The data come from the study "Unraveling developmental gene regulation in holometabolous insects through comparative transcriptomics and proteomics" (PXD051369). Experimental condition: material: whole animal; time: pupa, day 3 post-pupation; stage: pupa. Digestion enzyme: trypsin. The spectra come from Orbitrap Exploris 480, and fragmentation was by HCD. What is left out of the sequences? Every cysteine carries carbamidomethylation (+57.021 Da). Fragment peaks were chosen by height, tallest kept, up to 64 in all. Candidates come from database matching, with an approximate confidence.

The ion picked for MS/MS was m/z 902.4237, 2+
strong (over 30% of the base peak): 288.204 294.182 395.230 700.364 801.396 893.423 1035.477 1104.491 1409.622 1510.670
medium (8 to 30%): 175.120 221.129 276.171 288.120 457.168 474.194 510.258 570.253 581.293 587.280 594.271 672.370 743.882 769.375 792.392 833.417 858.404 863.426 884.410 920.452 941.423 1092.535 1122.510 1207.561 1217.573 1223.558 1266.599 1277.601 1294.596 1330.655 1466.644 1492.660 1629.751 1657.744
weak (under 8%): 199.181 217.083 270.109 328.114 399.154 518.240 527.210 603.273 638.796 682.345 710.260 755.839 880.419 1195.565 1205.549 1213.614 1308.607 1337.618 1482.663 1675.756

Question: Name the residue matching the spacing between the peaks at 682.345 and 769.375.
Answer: Gap of 87.030 observed, consistent with residue mass 87.032 for serine (S).

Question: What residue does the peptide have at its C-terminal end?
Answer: Lysine, written K.

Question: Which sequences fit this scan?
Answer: SDDRIIYGDSTADTFK
Certainty: 99%

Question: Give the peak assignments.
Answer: 217.083 -> DT internal, 270.109 -> TAD-H2O internal, 276.171 -> y(2)-H2O, 288.120 -> TAD internal, 294.182 -> y(2), 395.230 -> y(3), 457.168 -> b(4)-NH3, 474.194 -> b(4), 510.258 -> y(4), 518.240 -> b(9)++, 570.253 -> b(5)-NH3, 581.293 -> y(5), 587.280 -> b(5), 603.273 -> b(11)-H2O++, 638.796 -> b(12)-H2O++, 672.370 -> a(6), 682.345 -> y(6), 700.364 -> b(6), 743.882 -> y(13)++, 755.839 -> b(14)++, 769.375 -> y(7), 792.392 -> y(14)-H2O++, 801.396 -> y(14)++, 863.426 -> b(7), 884.410 -> y(8), 893.423 -> precursor-H2O++, 920.452 -> b(8), 941.423 -> y(9), 1035.477 -> b(9), 1104.491 -> y(10), 1122.510 -> b(10), 1195.565 -> a(11), 1205.549 -> b(11)-H2O, 1217.573 -> y(11), 1223.558 -> b(11), 1266.599 -> a(12), 1294.596 -> b(12), 1330.655 -> y(12), 1409.622 -> b(13), 1492.660 -> b(14)-H2O, 1510.670 -> b(14), 1629.751 -> a(15), 1657.744 -> b(15)